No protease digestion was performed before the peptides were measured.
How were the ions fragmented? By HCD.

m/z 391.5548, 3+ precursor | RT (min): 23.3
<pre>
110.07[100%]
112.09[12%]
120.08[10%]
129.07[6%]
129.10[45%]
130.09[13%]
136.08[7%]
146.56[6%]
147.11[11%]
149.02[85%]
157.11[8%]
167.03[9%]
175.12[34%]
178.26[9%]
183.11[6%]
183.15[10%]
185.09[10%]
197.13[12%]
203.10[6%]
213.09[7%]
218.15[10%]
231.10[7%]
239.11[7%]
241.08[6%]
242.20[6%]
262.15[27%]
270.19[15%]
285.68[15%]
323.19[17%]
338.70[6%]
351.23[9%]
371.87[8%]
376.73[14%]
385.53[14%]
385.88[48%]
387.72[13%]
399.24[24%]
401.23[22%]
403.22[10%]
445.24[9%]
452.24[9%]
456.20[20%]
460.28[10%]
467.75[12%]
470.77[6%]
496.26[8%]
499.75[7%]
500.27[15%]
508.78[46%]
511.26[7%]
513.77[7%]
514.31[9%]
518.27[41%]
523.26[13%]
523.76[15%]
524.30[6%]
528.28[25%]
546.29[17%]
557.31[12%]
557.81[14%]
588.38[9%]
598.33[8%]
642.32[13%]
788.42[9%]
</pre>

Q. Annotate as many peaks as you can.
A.
175.12	y1 +R
262.15	y2 +S
323.19	y5^2 +NLR
387.72	y6^2 +E
452.24	y7^2 +E
508.78	y8^2 +L
270.19	b2 +RL
399.24	b3 +E
528.28	b4 +E
642.32	b5 +N
157.11	y1-H2O
401.23	y3-NH3
514.31	y4-NH3
511.26	b4-NH3
242.20	a2
385.88	precursor-NH3^3
112.09	Imm-R-NH3

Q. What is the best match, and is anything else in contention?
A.
- RLEENLRSR (confidence 0.99)

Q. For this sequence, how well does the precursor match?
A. From the calculated m/z, 391.5547, an error of +0.3 ppm follows.